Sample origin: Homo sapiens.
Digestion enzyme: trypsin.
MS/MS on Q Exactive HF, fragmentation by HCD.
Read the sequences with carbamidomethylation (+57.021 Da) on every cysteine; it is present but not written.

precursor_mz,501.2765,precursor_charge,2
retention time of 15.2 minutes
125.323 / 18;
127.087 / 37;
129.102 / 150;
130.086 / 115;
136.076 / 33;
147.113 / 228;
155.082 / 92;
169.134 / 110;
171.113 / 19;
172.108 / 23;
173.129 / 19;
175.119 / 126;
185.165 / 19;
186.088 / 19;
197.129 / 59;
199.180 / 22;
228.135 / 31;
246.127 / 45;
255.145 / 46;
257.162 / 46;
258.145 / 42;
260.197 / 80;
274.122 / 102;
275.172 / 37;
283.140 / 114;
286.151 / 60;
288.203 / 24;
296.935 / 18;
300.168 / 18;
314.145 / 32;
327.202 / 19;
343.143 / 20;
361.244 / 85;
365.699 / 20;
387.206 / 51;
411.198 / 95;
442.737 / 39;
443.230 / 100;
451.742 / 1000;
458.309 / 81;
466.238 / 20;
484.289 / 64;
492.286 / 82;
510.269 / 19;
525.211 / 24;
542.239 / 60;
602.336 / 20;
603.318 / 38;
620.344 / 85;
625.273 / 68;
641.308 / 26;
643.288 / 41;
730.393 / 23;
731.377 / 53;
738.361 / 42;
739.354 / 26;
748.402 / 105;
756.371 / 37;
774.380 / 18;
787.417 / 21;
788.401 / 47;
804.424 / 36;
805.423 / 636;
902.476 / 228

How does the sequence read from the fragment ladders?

Precursor neutral mass is 1000.538 Da (m/z 501.2765, charge state 2+).

y ladder (C-terminus first), start = water + proton (19.018):
y1 147.113: +128.095 = K
y2 260.197: +113.084 = L/I
y3 361.244: +101.047 = T
y4 492.286: +131.042 = M
y5 620.344: +128.058 = Q
y6 748.402: +128.058 = Q
y7 805.423: +57.021 = G
y8 902.476: +97.053 = P
Going from the last y ion to the whole peptide (MH+): 99.07 = V

Take a proton (1.007) as the start and read the b series from the N-terminus:
b2 197.129: +196.122 = a gap that may be P + V (this step gives no order)
b(n) 510.269: +313.140 = a stretch of undetermined residues
b(n) 641.308: +131.039 = M
From the last b ion to the whole peptide (MH+, less water): 342.23 = a stretch of undetermined residues

With a calculated mass of 1000.538 Da, VPGQQMTLK is the matched peptide. The mass differences alone cannot distinguish L from I.

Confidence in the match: confident
Peaks accounted for:
147.113	y1
260.197	y2
361.244	y3
492.286	y4
620.344	y5
748.402	y6
805.423	y7
902.476	y8
451.742	y8^2+
197.129	b2
510.269	b5
641.308	b6
129.102	y1-H2O
130.086	y1-NH3
602.336	y5-H2O
603.318	y5-NH3
730.393	y6-H2O
731.377	y6-NH3
365.699	y6-H2O^2+
787.417	y7-H2O
788.401	y7-NH3
442.737	y8-H2O^2+
443.230	y8-NH3^2+
169.134	a2
127.087	int(PG-CO)
155.082	int(PG)
186.088	int(GQ)
283.140	int(PGQ)
314.145	int(GQQ)
411.198	int(PGQQ)
542.239	int(PGQQM)
643.288	int(PGQQMT)